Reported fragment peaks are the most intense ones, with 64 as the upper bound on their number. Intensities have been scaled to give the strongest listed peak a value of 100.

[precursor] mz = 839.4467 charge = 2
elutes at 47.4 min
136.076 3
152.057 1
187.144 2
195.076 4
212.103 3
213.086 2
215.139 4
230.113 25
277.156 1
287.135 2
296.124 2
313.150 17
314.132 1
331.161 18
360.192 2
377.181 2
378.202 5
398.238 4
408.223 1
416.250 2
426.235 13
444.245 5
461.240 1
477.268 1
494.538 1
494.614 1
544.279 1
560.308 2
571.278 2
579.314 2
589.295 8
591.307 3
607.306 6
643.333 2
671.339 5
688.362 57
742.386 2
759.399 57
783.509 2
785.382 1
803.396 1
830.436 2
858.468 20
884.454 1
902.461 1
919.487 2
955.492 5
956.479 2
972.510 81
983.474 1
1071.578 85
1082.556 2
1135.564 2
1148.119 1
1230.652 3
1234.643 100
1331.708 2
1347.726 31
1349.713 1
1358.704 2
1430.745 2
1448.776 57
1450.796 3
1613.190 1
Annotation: y11 = 1234.643 | y10 = 1071.578 | y9 = 972.510 | y6 = 688.362 | y7 = 759.399 | y13 = 1448.776 | y12 = 1347.726 | b2 = 230.113 | y8 = 858.468 | b3 = 331.161 | b3-H2O = 313.150 | b4-H2O = 426.235 | b5-H2O = 589.295 | b5 = 607.306 | b4 = 444.245 | y9-NH3 = 955.492 | y6-NH3 = 671.339 | internal TLY = 378.202 | internal TL = 215.139 | y5 = 591.307 | immonium Y = 136.076 | b2-H2O = 212.103 | b8 = 919.487 | a4 = 416.250 | a5 = 579.314 | internal TL-CO = 187.144 | internal YVN = 377.181 | b12 = 1358.704 | b2-NH3 = 213.086 | p-H2O 2+ = 830.436 | internal TLY-H2O = 360.192 | internal TLYV = 477.268 | internal LY = 277.156 | b8-NH3 = 902.461 | b7-NH3 = 803.396 | b3-NH3 = 314.132
Proposed sequence: TQTLYVNVAPRDTTV
Est. probability: 99%
Formula: C73H120N20O25 | Calculated monoisotopic mass: 1676.8733 Da | Mass error: +3.3 ppm | Matched intensity: 92% | Cleavages seen: 10 of 14 | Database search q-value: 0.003 | Protein: Vascular cell adhesion protein 1 (VCAM1, P19320) | Neutral mass: 1676.879 Da | Order not shown by the fragments: T1-Q2, R11-D12, T13-V15

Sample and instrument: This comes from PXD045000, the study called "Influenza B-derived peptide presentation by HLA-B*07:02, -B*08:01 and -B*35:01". The sample analysed here came from Homo sapiens. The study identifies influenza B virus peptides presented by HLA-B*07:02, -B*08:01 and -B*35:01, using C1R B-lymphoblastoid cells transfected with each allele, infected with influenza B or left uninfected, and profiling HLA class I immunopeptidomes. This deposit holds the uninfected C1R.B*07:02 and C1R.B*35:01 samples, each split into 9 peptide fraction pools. Sample details: strain: C1R.B*35:01; material: B-lymphoblastoid cells; genotype: transfected with HLA-B*35:01; treatment: uninfected; extract: HLA class I peptides immunopurified with W6/32 antibody; fraction: pool 7. No protease digestion was performed before the peptides were measured. Measured on Q Exactive.